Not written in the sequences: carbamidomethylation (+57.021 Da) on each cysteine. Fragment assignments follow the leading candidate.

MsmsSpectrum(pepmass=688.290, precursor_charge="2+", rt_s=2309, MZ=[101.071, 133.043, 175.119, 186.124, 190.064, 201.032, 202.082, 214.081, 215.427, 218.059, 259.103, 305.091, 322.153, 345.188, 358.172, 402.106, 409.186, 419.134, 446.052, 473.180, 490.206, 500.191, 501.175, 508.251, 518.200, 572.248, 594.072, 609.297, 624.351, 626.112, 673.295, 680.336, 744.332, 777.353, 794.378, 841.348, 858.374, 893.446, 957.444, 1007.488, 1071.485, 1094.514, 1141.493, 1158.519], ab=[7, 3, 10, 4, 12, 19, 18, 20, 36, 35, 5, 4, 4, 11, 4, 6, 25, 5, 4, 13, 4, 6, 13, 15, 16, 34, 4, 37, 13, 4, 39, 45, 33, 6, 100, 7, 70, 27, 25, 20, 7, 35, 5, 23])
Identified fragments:
  175.119 y1 +R
  322.153 y2 +M(ox)
  409.186 y3 +S
  572.248 y4 +Y
  673.295 y5 +T
  744.332 y6 +A
  858.374 y7 +N
  957.444 y8 +V
  1071.485 y9 +N
  1158.519 y10 +S
  218.059 b2 +GC
  305.091 b3 +S
  419.134 b4 +N
  518.200 b5 +V
  345.188 y3-CH4SO
  508.251 y4-CH4SO
  609.297 y5-CH4SO
  680.336 y6-CH4SO
  794.378 y7-CH4SO
  841.348 y7-NH3
  893.446 y8-CH4SO
  1007.488 y9-CH4SO
  1094.514 y10-CH4SO
  1141.493 y10-NH3
  402.106 b4-NH3
  500.191 b5-H2O
  501.175 b5-NH3
  190.064 a2
  490.206 a5
  202.082 SN internal
  133.043 Imm-C(cam)
Candidates:
1. GCSNVNATYSM(ox)R [99%]
PTMs: oxidation on M11
Elemental formula: C53H86N18O21S2
Calculated monoisotopic mass: 1374.5656 Da
Explained intensity: 83%
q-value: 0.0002

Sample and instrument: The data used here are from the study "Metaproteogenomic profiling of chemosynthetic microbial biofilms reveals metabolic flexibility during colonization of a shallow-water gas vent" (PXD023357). Sample conditions: organism: microbial mat metagenome (Epsilon- and Gammaproteobacteria); material: filamentous microbial biofilm; setting: shallow-water marine gas vent, about 3 m depth; extract: total protein, Laemmli buffer and urea, in-gel trypsin digest; method: label-free nanoLC-MS/MS, C18, Q Exactive HF, data-dependent acquisition. Digestion protease: trypsin.